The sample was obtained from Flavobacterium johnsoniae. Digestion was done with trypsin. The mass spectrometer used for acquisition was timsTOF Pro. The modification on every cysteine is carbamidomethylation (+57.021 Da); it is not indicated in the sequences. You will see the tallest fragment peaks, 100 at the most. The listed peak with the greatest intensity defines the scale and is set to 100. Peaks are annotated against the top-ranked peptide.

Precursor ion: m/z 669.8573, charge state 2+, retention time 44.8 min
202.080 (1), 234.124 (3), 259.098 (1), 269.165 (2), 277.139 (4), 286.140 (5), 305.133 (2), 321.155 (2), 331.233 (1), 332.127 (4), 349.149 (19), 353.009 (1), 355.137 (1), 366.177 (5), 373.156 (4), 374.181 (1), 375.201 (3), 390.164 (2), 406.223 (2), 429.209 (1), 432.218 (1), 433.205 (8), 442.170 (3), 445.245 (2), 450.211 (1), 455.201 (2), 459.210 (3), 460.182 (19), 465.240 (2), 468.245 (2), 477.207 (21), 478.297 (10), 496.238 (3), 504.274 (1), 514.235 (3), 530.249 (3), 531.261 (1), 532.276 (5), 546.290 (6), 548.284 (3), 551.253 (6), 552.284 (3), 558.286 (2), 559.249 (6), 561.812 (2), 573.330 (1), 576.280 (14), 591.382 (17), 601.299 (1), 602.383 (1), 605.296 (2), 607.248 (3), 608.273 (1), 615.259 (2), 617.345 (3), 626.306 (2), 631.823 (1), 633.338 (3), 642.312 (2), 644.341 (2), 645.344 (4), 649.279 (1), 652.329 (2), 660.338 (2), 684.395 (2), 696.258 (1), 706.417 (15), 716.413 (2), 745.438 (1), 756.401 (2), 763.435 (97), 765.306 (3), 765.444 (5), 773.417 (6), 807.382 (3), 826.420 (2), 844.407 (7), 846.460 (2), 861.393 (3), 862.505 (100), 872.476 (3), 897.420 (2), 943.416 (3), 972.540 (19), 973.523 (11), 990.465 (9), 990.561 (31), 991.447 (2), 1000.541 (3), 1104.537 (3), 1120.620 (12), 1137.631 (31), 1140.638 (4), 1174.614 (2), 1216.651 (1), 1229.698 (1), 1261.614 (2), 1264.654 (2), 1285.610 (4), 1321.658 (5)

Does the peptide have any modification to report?
No.

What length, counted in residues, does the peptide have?
12 residues.

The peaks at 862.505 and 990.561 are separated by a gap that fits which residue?
The observed gap, 128.056, agrees with the residue mass of glutamine (Q), 128.059.

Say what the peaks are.
  331.233 y3 +IAK
  478.297 y4 +F
  591.382 y5 +I
  706.417 y6 +D
  763.435 y7 +G
  862.505 y8 +V
  990.561 y9 +Q
  1137.631 y10 +F
  202.080 b2 +SN
  349.149 b3 +F
  477.207 b4 +Q
  576.280 b5 +V
  861.393 b8 +GDI
  745.438 y7-18
  972.540 y9-18
  973.523 y9-17
  1120.620 y10-17
  617.345 y11-18^2+
  332.127 b3-17
  460.182 b4-17
  559.249 b5-17
  990.465 b9-18
  991.447 b9-17
  1104.537 b10-17
  321.155 a3
  548.284 a5
  286.140 int(GDI)
  375.201 int(FQV)
  433.205 int(GDIF)

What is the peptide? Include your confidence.
SNFQVGDIFIAK
Reliability: 99%

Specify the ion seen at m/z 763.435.
m/z 763.435 = y7; the last 7 residues (GDIFIAK), charge 1+.

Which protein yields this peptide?
Ribonuclease G (SAMN05444388_101402, A0A1M5GG77), residues 63 to 74 (shared; other genes: 1).